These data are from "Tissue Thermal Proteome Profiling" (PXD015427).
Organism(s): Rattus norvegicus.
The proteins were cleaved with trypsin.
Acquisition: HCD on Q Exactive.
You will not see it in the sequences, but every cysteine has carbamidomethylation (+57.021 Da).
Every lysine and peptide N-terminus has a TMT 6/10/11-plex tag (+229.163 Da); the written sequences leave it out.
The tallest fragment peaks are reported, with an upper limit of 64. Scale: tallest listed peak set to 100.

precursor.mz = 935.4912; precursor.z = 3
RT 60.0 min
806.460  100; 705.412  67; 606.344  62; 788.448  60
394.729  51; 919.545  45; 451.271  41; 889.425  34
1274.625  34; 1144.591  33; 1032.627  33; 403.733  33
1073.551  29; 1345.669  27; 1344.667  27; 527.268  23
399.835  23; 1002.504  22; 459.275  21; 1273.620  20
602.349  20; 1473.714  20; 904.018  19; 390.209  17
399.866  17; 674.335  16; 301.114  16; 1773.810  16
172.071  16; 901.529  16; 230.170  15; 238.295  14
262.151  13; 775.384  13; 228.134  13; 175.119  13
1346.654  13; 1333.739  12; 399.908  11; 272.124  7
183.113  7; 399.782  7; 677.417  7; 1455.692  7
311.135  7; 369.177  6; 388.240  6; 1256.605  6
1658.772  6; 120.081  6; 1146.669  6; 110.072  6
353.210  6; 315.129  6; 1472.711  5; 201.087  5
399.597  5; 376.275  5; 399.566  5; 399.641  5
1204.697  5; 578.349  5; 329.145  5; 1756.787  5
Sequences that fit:
* GTAFVTLLNGEQAEAAINTFHQSR, high, 99%
Modifications: only the fixed ones | Precursor mass error: +2.2 ppm | Bond coverage: 21 of 23 | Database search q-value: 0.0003 | Observed mass: 2803.452 Da | Order not fixed by the main ion series: G1-T2, G10-E11
Labelled peaks:
806.460  100 [b6]; 705.412  67 [b5]; 606.344  62 [b4]; 788.448  60 [b6-H2O]
394.729  51 [?]; 919.545  45 [b7]; 451.271  41 [?]; 889.425  34 [y7]
1274.625  34 [?]; 1144.591  33 [y10]; 1032.627  33 [b8]; 403.733  33 [?]
1073.551  29 [y9]; 1345.669  27 [y12+i]; 1344.667  27 [y12]; 527.268  23 [y4]
399.835  23 [?]; 1002.504  22 [y8]; 459.275  21 [b3]; 1273.620  20 [y11]
602.349  20 [?]; 1473.714  20 [?]; 904.018  19 [?]; 390.209  17 [y3]
399.866  17 [?]; 674.335  16 [y5]; 301.114  16 [int NGE]; 1773.810  16 [?]
172.071  16 [int NG]; 901.529  16 [b7-H2O]; 230.170  15 [whole tag]; 238.295  14 [?]
262.151  13 [y2]; 775.384  13 [y6]; 228.134  13 [int LN]; 175.119  13 [y1]
1346.654  13 [?]; 1333.739  12 [?]; 399.908  11 [?]; 272.124  7 [int AEA]
183.113  7 [?]; 399.782  7 [?]; 677.417  7 [a5]; 1455.692  7 [y13-NH3]
311.135  7 [int EQA-H2O]; 369.177  6 [?]; 388.240  6 [b2]; 1256.605  6 [y11-NH3]
1658.772  6 [y15]; 120.081  6 [imm F]; 1146.669  6 [b9]; 110.072  6 [imm H]
353.210  6 [?]; 315.129  6 [int GEQ]; 1472.711  5 [y13]; 201.087  5 [int AE]
399.597  5 [?]; 376.275  5 [?]; 399.566  5 [?]; 399.641  5 [?]
1204.697  5 [?]; 578.349  5 [a4]; 329.145  5 [int EQA]; 1756.787  5 [?]